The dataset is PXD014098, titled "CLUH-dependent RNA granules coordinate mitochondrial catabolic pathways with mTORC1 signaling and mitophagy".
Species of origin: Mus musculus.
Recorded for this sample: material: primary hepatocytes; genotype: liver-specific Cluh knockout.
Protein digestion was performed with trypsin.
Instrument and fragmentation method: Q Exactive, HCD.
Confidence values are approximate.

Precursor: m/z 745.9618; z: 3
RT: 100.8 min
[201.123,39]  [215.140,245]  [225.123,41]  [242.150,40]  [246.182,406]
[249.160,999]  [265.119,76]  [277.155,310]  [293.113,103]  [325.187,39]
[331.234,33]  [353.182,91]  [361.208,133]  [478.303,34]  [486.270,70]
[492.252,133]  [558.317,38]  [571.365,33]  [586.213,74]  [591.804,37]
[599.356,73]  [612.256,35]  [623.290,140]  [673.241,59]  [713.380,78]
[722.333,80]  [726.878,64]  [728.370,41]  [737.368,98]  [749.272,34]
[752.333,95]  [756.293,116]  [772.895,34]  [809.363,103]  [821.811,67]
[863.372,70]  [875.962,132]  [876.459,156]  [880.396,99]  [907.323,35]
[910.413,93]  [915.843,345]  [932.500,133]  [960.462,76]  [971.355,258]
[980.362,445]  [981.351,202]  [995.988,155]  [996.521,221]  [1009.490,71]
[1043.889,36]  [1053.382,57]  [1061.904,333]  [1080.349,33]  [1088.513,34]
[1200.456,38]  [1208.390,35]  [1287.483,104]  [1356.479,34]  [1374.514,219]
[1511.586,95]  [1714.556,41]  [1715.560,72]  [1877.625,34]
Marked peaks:
246.182 → y_2
361.208 → y_3
1200.456 → y_9
1287.483 → y_10
1374.514 → y_11
1511.586 → y_12
756.293 → y_12 2+
821.811 → y_13 2+
915.843 → y_15 2+
980.362 → y_16 2+
1061.904 → y_17 2+
277.155 → b_2
907.323 → y_15-NH3 2+
971.355 → y_16-H2O 2+
1053.382 → y_17-NH3 2+
249.160 → a_2
293.113 → int(YE)
ID: IYEGMMHSSC[+57.0215]QQEM[+15.9949]M[+15.9949]DVK
Confidence in the match: 85%
Also possible: none close
Calculated mass: 2234.8775 Da | Error: -6.2 ppm | Bonds covered: 10 of 17 | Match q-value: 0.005 | Protein: Acyl-protein thioesterase 1 (Lypla1, P97823) | Position in protein: 202-219 | Protein's organism: Mus musculus | Precursor neutral mass: 2234.864 Da